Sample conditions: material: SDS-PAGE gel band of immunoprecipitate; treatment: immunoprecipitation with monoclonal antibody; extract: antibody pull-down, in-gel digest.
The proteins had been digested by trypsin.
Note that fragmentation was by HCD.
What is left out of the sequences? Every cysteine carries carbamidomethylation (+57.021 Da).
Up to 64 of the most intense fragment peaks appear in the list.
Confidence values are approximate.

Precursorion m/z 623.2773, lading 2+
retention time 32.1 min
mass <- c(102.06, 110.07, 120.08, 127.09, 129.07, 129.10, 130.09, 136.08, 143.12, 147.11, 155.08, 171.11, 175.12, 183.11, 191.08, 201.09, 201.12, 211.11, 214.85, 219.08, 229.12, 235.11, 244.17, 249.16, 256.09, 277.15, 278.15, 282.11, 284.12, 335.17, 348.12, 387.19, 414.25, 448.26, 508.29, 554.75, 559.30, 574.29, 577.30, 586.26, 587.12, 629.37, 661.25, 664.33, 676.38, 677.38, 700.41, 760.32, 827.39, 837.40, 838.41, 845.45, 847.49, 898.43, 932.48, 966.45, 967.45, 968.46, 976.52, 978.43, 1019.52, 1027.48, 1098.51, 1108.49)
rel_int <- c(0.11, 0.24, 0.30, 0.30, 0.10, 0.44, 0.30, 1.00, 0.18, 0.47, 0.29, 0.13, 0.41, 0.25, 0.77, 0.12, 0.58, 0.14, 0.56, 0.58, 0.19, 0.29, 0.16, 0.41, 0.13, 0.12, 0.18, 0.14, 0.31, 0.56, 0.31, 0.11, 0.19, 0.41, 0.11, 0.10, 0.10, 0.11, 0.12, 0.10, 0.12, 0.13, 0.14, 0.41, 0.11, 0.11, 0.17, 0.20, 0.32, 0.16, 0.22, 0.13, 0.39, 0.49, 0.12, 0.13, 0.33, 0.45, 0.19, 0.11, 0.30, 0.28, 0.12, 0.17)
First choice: M[Oxidation]AEAYSEIGMK
Chance of being right: 99%
Modified residues: oxidation on M1; Elemental formula: C52H84N12O19S2; Calculated monoisotopic mass: 1244.5417 Da; Precursor mass error: -1.3 ppm; Backbone bonds with an ion: 10 of 10; Protein: T-cell surface glycoprotein CD3 zeta chain (CD247, P20963); Neutral mass: 1244.540 Da
Explained peaks:
mz,ion
136.08,Y immonium
191.08,a2
219.08,b2
335.17,y3
898.43,y8
147.11,y1
129.10,y1-H2O
448.26,y4
664.33,y6
827.39,y7
348.12,b3
284.12,b3-CH4SO
130.09,y1-NH3
155.08,b2-CH4SO
1027.48,y9
278.15,y2
577.30,y5
1098.51,y10
102.06,E immonium
387.19,SEIG internal
Another precursor seems to contribute: GIVEFASKPAAR [z=2] - b2 171.11, y1 175.12, y4 414.25, y6 629.37, y7 700.41, y9 976.52